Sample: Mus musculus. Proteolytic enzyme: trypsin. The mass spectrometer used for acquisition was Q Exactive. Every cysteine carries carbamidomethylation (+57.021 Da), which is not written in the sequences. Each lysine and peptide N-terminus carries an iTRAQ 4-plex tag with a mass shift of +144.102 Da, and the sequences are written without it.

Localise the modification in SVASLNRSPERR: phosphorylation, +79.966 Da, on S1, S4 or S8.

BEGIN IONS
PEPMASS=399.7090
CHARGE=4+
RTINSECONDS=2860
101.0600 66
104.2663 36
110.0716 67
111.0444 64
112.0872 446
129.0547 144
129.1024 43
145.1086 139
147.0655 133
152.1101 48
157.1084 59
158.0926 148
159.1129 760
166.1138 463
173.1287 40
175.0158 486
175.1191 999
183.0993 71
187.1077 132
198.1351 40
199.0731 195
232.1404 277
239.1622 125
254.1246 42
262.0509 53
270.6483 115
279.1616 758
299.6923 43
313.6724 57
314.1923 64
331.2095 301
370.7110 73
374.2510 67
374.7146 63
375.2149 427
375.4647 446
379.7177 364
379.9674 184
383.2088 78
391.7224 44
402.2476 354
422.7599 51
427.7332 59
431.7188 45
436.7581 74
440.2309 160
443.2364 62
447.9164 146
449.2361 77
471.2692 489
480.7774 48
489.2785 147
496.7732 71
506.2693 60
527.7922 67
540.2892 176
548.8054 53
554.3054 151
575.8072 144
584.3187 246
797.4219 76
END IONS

The residue carrying it is S8: SVASLNRS(ph)PERR. Localization to S8 is in line with b7^2 at 436.7581 and b4 at 489.2785; localization to S4 is not. Localization to S8 is in line with b1 at 232.1404, b2 at 331.2095 and b3 at 402.2476; localization to S1 is not.

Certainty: 99%
Peak identities: 175.1191 (y1); 166.1138 (y2^2); 279.1616 (y4^2); 232.1404 (b1); 331.2095 (b2); 402.2476 (b3); 489.2785 (b4); 436.7581 (b7^2); 157.1084 (y1-H2O); 158.0926 (y1-NH3); 314.1923 (y2-NH3); 443.2364 (y3-NH3); 540.2892 (y4-NH3); 270.6483 (y4-NH3^2); 313.6724 (y5-H3PO4^2); 391.7224 (y6-H3PO4^2); 548.8054 (y9-H3PO4^2); 471.2692 (b4-H2O); 584.3187 (b10-H3PO4^2); 374.2510 (a3); 375.2149 (precursor-H3PO4^4); 112.0872 (imm R-NH3); 145.1086 (cleaved tag); 375.4647 (precursor-H3PO4^4 isotope)